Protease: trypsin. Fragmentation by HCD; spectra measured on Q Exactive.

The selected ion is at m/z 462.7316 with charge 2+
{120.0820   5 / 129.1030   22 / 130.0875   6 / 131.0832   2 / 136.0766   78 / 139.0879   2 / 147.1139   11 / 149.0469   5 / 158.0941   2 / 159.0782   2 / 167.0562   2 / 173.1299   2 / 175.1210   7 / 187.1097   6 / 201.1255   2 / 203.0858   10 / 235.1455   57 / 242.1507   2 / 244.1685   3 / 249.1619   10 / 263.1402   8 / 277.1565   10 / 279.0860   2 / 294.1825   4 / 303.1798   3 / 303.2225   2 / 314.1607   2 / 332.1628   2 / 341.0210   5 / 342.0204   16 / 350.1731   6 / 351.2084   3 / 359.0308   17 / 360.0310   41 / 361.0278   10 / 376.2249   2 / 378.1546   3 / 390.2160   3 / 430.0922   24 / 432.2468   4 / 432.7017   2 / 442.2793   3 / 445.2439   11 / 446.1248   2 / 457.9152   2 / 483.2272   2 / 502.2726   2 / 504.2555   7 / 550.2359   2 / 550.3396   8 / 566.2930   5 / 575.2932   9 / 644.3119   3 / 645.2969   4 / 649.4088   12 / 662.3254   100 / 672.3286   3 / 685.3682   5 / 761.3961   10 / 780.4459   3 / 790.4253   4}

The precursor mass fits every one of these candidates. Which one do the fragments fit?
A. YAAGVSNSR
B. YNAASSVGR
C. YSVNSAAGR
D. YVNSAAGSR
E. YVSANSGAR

E. Match counts for b and y ions: 2 for A, 2 for B, 5 for C, 5 for D and 9 for E.

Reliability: confident, 99%
Assignments:
131.0832 int(SA-CO)
136.0766 imm Y
158.0941 y1-NH3
159.0782 int(SA)
175.1210 y1
187.1097 int(VS)
235.1455 a2
263.1402 b2
303.1798 y3
332.1628 b3-H2O
350.1731 b3
390.2160 y4
504.2555 y5
575.2932 y6
644.3119 y7-H2O
645.2969 y7-NH3
662.3254 y7
761.3961 y8